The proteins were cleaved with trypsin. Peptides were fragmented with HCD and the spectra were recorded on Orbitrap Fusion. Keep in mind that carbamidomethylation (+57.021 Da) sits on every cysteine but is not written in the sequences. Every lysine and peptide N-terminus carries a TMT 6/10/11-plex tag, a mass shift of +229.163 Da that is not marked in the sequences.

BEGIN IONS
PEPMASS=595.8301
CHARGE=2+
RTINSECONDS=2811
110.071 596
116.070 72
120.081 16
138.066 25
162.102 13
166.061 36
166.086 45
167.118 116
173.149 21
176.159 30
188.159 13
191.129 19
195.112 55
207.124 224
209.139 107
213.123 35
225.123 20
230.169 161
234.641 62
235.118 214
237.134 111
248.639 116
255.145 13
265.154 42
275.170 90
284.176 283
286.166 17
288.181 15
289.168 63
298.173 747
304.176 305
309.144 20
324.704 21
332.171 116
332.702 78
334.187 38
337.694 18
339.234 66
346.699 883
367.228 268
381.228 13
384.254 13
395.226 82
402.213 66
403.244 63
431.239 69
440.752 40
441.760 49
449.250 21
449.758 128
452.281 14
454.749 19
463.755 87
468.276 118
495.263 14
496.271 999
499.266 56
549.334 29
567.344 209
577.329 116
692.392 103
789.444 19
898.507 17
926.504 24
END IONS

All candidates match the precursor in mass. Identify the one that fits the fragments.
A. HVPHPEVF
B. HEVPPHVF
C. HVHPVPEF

The answer is B. Tally of matched b and y ions: 5 for A, 12 for B and 2 for C.

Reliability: high, 98%
Fragment annotation: 110.071 Imm-H; 120.081 Imm-F; 166.086 y1; 167.118 int PP-CO; 195.112 int PP; 207.124 int PH-CO; 209.139 int HV-CO; 230.169 intact tag; 235.118 int PH; 237.134 int HV; 265.154 y2; 332.171 int PPH; 334.187 int PHV; 337.694 b4-H2O(2+); 339.234 a1; 346.699 b4(2+); 367.228 b1; 395.226 b5(2+); 402.213 y3; 431.239 int VPPH; 454.749 b6-H2O(2+); 463.755 b6(2+); 468.276 a2; 496.271 b2; 499.266 y4; 567.344 a3; 577.329 b3-H2O; 692.392 b4; 789.444 b5; 898.507 a6; 926.504 b6